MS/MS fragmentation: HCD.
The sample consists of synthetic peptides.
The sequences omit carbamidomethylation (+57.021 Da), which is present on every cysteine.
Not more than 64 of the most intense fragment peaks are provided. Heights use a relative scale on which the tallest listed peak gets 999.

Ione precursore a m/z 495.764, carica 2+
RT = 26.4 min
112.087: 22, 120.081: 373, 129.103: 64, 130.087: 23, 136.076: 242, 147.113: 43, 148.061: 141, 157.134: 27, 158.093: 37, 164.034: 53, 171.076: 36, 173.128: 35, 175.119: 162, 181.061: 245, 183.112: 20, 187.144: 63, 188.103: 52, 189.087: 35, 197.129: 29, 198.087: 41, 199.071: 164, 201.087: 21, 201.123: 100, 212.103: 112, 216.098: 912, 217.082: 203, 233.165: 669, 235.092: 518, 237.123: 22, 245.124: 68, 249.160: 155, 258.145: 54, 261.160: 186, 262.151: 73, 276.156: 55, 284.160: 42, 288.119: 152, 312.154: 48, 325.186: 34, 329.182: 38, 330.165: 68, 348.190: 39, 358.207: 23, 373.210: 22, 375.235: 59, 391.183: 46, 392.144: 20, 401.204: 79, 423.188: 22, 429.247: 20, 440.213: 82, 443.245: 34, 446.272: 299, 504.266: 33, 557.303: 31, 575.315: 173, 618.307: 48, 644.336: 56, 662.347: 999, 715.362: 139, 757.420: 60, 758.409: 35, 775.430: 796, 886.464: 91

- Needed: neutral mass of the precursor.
  989.513 Da, obtained as 2 × (m/z − 1.00728).

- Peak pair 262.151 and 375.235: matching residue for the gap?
  Here the gap is 113.084, a match for leucine or isoleucine (L/I) with its residue mass of 113.084.

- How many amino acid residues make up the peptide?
  A total of 9 residues.

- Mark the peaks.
  y1 175.12, y2 262.15, y3 375.24, y4 446.27, y5 575.32, y6 662.35, y7 775.43, b2 216.10, b3 329.18, y1-NH3 158.09, y2-NH3 245.12, y3-NH3 358.21, y4-NH3 429.25, y5-H2O 557.30, y6-H2O 644.34, y7-H2O 757.42, y7-NH3 758.41, y8-NH3 886.46, y8-H2O^2 443.25, b2-H2O 198.09, b2-NH3 199.07, b3-NH3 312.15, a2 188.10, IS-CO internal 173.13, IS-H2O internal 183.11, SE-CO internal 189.09, EA internal 201.09, IS internal 201.12, SE internal 217.08, SEA internal 288.12, ISE internal 330.17, ISEA internal 401.20, Imm-R-NH3 112.09

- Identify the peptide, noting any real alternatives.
  SQISEALSR
Est. probability: 99%